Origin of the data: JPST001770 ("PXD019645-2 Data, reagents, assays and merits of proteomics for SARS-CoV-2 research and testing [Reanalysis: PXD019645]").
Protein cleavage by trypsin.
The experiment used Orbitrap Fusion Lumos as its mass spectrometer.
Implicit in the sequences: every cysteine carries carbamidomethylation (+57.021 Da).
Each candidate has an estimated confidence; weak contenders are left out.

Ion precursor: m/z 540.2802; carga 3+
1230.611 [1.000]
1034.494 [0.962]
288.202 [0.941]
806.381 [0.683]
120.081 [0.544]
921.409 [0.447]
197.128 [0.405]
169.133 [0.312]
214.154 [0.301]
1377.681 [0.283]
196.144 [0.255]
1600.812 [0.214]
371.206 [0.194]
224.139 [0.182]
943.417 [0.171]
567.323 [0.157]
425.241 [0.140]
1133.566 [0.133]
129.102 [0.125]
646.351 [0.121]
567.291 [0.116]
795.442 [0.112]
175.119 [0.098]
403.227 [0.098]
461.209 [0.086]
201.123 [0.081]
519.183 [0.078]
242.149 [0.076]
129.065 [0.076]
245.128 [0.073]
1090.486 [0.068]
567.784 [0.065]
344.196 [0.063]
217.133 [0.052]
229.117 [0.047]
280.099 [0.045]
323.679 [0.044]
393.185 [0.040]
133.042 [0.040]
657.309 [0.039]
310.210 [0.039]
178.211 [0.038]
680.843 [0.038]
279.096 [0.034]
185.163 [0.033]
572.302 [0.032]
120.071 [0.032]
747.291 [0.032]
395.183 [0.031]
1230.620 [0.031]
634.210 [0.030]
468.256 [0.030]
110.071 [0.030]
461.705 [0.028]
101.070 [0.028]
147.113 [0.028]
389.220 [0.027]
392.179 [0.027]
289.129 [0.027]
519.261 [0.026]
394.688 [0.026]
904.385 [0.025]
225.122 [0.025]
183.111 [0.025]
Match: QIFPVLDCKDDLR
Match confidence: very high
Next best: none in contention
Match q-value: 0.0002
Measured neutral mass: 1617.819 Da
Fragment ions: 1230.611 (y10), 1034.494 (y8), 288.202 (y2), 806.381 (y6), 120.081 (F immonium), 921.409 (y7), 197.128 (internal PV), 169.133 (internal PV-CO), 214.154 (a2), 1377.681 (y11), 371.206 (b3-H2O), 224.139 (b2-H2O), 567.323 (b5-H2O), 425.241 (internal PVLD), 1133.566 (y9), 646.351 (y5), 567.291 (y9²⁺), 795.442 (b7-H2O), 175.119 (y1), 403.227 (y3), 461.209 (y7²⁺), 201.123 (internal LD-CO), 519.183 (internal DCKD), 242.149 (b2), 245.128 (internal FP), 344.196 (internal FPV), 217.133 (internal FP-CO), 229.117 (internal LD), 323.679 (y5²⁺), 133.042 (C(cam) immonium), 657.309 (b11-H2O²⁺), 310.210 (internal PVL), 395.183 (y6-NH3²⁺), 468.256 (b4-H2O), 101.070 (a1), 389.220 (b3), 394.688 (y6-H2O²⁺), 904.385 (y7-NH3), 225.122 (b2-NH3)